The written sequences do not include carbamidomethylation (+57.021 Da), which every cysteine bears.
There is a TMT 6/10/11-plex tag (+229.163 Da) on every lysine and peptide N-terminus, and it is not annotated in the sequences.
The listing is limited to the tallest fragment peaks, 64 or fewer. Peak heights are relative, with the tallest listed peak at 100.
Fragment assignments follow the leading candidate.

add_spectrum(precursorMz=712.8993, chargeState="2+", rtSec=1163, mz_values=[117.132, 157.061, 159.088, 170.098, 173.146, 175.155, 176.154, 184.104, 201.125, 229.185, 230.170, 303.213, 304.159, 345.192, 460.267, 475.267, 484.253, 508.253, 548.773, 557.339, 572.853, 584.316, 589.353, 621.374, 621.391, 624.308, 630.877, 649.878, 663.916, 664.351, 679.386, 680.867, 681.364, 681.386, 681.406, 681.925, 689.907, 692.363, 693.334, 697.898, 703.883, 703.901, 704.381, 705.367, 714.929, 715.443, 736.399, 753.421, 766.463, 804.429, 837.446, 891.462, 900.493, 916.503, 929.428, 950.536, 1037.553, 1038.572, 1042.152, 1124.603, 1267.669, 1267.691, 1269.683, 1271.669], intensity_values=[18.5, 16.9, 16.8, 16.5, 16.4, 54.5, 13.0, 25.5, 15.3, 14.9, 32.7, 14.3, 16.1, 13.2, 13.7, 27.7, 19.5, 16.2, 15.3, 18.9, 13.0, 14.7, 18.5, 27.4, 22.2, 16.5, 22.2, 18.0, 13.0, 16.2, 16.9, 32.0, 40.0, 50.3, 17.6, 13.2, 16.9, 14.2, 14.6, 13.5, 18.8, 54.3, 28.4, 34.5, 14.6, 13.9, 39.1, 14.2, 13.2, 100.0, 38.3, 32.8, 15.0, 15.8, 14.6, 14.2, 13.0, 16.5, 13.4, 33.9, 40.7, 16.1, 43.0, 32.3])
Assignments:
  621.374 y4
  736.399 y5
  837.446 y6
  950.536 y7
  1037.553 y8
  1124.603 y9
  475.267 b3
  804.429 b6
  891.462 b7
  703.901 p-18(2+)
  704.381 p-17(2+)
  230.170 cleaved tag
Best match: ASSLTDSASK
Confidence: 0.99
Mods: only the fixed ones
Chemical formula: C54[13C]8H107N13[15N]2O22
Explained intensity: 30%
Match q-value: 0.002
Specificity: one end was not made by the enzyme
Order taken from the database: A8-K10

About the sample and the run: EVs isolated from culture medium; proteins extracted with an exosome protein kit, reduced with DTT, alkylated with iodoacetamide, trypsin digested, C18 desalted, TMT labelled, HPLC fractionated, LC-MS/MS, MaxQuant. Conditions of this sample: organism: Haematococcus pluvialis; material: extracellular vesicles from culture medium; treatment: high light (350 µmol/m2/s) and sodium acetate (45 mM) stress; extract: exosome protein extraction kit, tryptic peptides; method: TMT labelling, HPLC fractionation, LC-MS/MS. The protease here was trypsin.